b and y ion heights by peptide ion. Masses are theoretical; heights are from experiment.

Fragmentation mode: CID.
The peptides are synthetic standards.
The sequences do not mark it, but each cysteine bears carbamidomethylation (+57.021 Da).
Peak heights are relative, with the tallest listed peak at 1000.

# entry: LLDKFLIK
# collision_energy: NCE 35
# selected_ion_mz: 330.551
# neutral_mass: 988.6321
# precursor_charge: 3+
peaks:
147.113[40] [y1]
187.144[20] [y3(2+)]
227.175[170] [b2]
235.652[10] [b4(2+)]
260.197[100] [y2]
309.186[20] [b5(2+)]
324.726[230] [y5(2+)]
342.202[20] [b3]
365.729[10] [b6(2+)]
373.281[110] [y3]
382.239[1000] [y6(2+)]
438.781[830] [y7(2+)]
470.297[10] [b4]
520.349[30] [y4]
617.366[20] [b5]

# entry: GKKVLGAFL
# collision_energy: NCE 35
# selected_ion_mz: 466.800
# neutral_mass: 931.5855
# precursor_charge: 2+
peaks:
186.124[170] [b2]
207.147[20] [b4(2+)]
279.170[1000] [y2]
314.219[90] [b3]
327.719[30] [b7(2+)]
350.207[50] [y3]
401.253[690] [b8(2+)]
407.229[160] [y4]
413.287[310] [b4]
438.289[140] [y8(2+)]
520.313[210] [y5]
526.371[720] [b5]
583.393[110] [b6]
619.381[80] [y6]
654.430[820] [b7]
747.476[560] [y7]
801.498[320] [b8]

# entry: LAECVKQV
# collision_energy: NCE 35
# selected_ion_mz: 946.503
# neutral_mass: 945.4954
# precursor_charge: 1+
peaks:
314.171[20] [b3]
374.240[140] [y3]
473.308[40] [y4]
474.202[100] [b4]
573.270[450] [b5]
633.339[130] [y5]
701.365[220] [b6]
762.381[90] [y6]
829.424[1000] [b7]
833.419[20] [y7]

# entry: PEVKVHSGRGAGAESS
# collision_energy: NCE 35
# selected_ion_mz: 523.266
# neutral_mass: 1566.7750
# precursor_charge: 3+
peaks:
193.082[73] [y2]
227.103[104] [b2]
326.171[31] [b3]
345.700[83] [b6(2+)]
389.216[31] [b7(2+)]
396.186[10] [y9(2+)]
439.702[21] [y10(2+)]
450.183[62] [y5]
454.266[21] [b4]
495.778[42] [b9(2+)]
508.231[21] [y11(2+)]
553.334[21] [b5]
557.765[10] [y12(2+)]
559.807[42] [b11(2+)]
588.318[31] [b12(2+)]
621.813[42] [y13(2+)]
623.836[135] [b13(2+)]
671.347[260] [y14(2+)]
688.357[1000] [b14(2+)]
690.393[62] [b6]
731.873[865] [b15(2+)]
735.868[167] [y15(2+)]
791.364[21] [y9]
878.396[52] [y10]

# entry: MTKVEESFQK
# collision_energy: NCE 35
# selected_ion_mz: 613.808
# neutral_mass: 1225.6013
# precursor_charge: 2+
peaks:
233.095[30] [b2]
275.171[20] [y2]
361.190[100] [b3]
422.240[50] [y3]
460.259[360] [b4]
476.726[20] [b8(2+)]
497.764[1000] [y8(2+)]
509.272[350] [y4]
540.755[40] [b9(2+)]
548.288[230] [y9(2+)]
589.301[150] [b5]
638.314[250] [y5]
718.344[180] [b6]
767.357[860] [y6]
805.376[50] [b7]
866.425[920] [y7]
952.444[60] [b8]
994.520[230] [y8]
1080.503[160] [b9]
1095.568[70] [y9]

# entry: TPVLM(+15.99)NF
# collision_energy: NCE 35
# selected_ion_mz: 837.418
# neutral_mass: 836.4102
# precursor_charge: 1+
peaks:
280.129[80] [y2]
298.176[100] [b3]
411.260[180] [b4]
427.165[400] [y3]
540.249[1000] [y4]
558.296[430] [b5]
639.317[90] [y5]
672.339[700] [b6]
736.370[130] [y6]

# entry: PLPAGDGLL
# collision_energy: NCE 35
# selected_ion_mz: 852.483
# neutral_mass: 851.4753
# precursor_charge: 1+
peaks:
379.234[30] [b4]
436.255[30] [b5]
551.282[140] [b6]
608.304[30] [b7]
642.346[1000] [y7]
721.388[260] [b8]
755.430[30] [y8]

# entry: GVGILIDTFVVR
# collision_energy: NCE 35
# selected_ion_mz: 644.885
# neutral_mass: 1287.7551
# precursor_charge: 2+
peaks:
214.119[40] [b3]
274.187[60] [y2]
327.203[180] [b4]
373.256[90] [y3]
440.287[290] [b5]
481.787[30] [y8(2+)]
520.324[110] [y4]
538.329[20] [y9(2+)]
553.371[220] [b6]
566.840[70] [y10(2+)]
621.372[170] [y5]
668.398[50] [b7]
736.399[650] [y6]
769.445[50] [b8]
849.483[1000] [y7]
916.514[50] [b9]
962.567[650] [y8]
1015.582[60] [b10]
1114.651[60] [b11]
1132.672[40] [y10]

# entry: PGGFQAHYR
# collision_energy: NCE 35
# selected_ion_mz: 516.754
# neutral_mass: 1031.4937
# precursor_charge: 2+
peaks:
155.081[60] [b2]
175.119[160] [y1]
212.103[190] [b3]
273.643[10] [y4(2+)]
337.672[20] [y5(2+)]
338.182[560] [y2]
348.167[20] [b7(2+)]
359.171[210] [b4]
411.206[60] [y6(2+)]
429.698[40] [b8(2+)]
439.717[730] [y7(2+)]
468.228[1000] [y8(2+)]
475.241[630] [y3]
487.230[220] [b5]
546.278[850] [y4]
558.267[160] [b6]
674.337[740] [y5]
695.326[410] [b7]
821.405[140] [y6]
858.389[280] [b8]
878.427[310] [y7]
935.448[390] [y8]

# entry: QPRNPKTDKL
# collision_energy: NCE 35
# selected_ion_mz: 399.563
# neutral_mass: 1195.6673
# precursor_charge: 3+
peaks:
132.102[94] [y1]
226.119[781] [b2]
238.639[31] [y4(2+)]
248.635[62] [b4(2+)]
260.197[125] [y2]
297.161[62] [b5(2+)]
302.687[62] [y5(2+)]
351.213[657] [y6(2+)]
361.209[156] [b6(2+)]
382.220[969] [b3]
469.246[313] [b8(2+)]
476.271[219] [y4]
496.263[281] [b4]
533.294[1000] [b9(2+)]
534.812[125] [y9(2+)]
701.419[156] [y6]
721.410[31] [b6]

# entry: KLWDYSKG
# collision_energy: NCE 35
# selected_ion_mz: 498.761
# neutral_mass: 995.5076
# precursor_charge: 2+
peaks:
204.134[110] [y2]
242.186[130] [b2]
291.166[100] [y3]
353.682[20] [b5(2+)]
378.172[10] [y6(2+)]
397.198[10] [b6(2+)]
428.266[180] [b3]
434.714[30] [y7(2+)]
454.230[830] [y4]
461.245[70] [b7(2+)]
543.293[700] [b4]
569.257[230] [y5]
706.356[180] [b5]
755.336[1000] [y6]
793.388[520] [b6]
868.420[790] [y7]